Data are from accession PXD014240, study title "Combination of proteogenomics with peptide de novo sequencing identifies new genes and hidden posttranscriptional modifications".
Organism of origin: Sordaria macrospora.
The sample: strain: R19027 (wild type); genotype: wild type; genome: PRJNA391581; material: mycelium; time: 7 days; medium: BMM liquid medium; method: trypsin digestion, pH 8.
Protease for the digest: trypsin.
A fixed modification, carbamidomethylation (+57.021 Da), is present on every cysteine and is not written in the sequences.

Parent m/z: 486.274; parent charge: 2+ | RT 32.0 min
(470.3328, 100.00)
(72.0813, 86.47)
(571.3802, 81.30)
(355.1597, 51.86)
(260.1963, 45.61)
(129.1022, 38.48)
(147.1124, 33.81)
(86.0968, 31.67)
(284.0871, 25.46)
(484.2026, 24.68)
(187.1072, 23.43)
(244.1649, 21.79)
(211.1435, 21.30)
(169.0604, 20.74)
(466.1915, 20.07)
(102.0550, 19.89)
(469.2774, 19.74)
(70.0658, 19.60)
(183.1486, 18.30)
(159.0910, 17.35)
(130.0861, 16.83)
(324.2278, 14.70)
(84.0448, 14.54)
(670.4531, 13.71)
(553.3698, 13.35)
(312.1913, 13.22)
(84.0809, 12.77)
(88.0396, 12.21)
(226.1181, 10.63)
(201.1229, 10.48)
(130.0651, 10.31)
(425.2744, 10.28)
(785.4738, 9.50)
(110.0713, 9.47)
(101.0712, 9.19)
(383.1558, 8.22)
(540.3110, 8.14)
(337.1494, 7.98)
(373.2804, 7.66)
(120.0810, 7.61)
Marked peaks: {"470.33": "y4", "72.08": "immonium V", "571.38": "y5", "260.20": "y2", "129.10": "y1-H2O", "147.11": "y1", "86.10": "immonium L/I", "284.09": "b3-H2O", "484.20": "b5-H2O", "211.14": "internal PI", "169.06": "b2-H2O", "102.06": "a1", "70.07": "immonium P", "183.15": "internal PI-CO", "130.09": "y1-NH3", "324.23": "internal PIL", "84.04": "immonium E-H2O", "670.45": "y6", "553.37": "y5-H2O", "312.19": "internal TPI", "84.08": "immonium K-NH3", "88.04": "immonium D", "201.12": "internal VT", "425.27": "internal TPIL", "785.47": "y7", "383.16": "b4-H2O", "373.28": "y3"}
Top candidate: EGDVTPILK
ID confidence: high
Close rivals: none found
Calculated monoisotopic mass: 970.5335 Da
Backbone bonds with an ion: 7 of 8
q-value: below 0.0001
Protein match: NCA2 protein (SMACR_00951, A0A8S8ZUS8)
Position in protein: 490-498
Protein's organism: Sordaria macrospora
Measured neutral mass: 970.533 Da